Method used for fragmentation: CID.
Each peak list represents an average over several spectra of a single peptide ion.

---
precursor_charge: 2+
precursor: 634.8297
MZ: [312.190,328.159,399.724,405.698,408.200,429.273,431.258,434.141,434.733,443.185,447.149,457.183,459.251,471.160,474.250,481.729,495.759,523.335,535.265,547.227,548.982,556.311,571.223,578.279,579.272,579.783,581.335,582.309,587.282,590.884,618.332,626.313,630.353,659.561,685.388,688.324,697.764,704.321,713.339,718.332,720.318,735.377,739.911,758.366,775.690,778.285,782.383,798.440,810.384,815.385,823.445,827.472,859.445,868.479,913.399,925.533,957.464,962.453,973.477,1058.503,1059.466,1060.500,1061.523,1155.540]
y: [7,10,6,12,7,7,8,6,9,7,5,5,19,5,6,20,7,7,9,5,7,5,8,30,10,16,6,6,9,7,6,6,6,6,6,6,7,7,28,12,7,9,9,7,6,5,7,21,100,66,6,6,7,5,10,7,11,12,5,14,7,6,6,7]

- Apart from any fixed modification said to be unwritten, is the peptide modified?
  No.

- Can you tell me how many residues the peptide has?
  It has 12 residues.

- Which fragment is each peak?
  b3 = 312.190, y8^2 = 405.698, a4 = 431.258, b4 = 459.251, b5 = 556.311, y11^2 = 578.279, parent-17^2 = 626.313, y7 = 713.339, b7 = 782.383, y8 = 810.384, y9 = 957.464, y10 = 1058.503, y11 = 1155.540

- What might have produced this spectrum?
  LPTFPPEEPGGK, 99%

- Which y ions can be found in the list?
  y7, y8, y9, y10 and y11.

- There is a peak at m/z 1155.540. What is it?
  At m/z 1155.540 the ion is y11, which denotes the last 11 residues (PTFPPEEPGGK), charge 1+.